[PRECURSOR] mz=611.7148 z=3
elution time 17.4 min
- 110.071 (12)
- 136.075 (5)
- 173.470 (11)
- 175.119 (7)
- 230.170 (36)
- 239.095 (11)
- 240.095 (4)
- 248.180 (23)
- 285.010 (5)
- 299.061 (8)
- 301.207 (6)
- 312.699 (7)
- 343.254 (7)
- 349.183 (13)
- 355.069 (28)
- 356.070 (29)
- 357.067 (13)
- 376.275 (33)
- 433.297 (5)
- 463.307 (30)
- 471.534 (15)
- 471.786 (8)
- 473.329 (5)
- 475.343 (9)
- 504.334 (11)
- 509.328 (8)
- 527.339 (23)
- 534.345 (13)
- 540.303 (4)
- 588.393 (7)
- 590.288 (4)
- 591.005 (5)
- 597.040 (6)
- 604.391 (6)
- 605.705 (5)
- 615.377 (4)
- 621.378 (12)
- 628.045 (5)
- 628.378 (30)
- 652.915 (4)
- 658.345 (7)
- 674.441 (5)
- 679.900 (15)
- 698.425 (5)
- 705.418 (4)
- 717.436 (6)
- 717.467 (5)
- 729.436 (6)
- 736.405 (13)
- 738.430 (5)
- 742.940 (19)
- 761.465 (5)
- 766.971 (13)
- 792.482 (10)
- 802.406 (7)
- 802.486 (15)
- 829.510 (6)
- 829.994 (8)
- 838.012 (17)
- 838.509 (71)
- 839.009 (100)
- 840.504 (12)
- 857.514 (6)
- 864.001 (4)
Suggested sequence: (tmt)-AVEETK(tmt)LEVK(tmt) (high)
Theoretical neutral mass: 1832.1228 Da; Explained intensity: 18%; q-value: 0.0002; Protein match: Uncharacterized protein (CTHT_0052820, G0SDS5); Residues: 182-191; Measured neutral mass: 1832.123 Da; Stretches of unproven order: T5-K6
Labelled peaks:
- 376.275: y1 +K(tmt)
- 475.343: y2 +V
- 604.391: y3 +E
- 717.467: y4 +L
- 588.393: y6^2 +TK(tmt)
- 652.915: y7^2 +E
- 717.436: y8^2 +E
- 766.971: y9^2 +V
- 301.207: b1 +(tmt)-A
- 615.377: b7^2
- 679.900: b8^2 +E
- 729.436: b9^2 +V
- 605.705: precursor-18^3
- 230.170: whole tag

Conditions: The sample was prepared from Thermochaetoides thermophila. The sample: strain: CGMCC 3.17990; material: mycelium; medium: CCM medium; time: 3 days growth; temperature: 30, 50 and 55 °C mixed in one TMT set; fraction: 15. Protease used: trypsin. The mass spectrometer used was Q Exactive Plus, with HCD as the fragmentation method.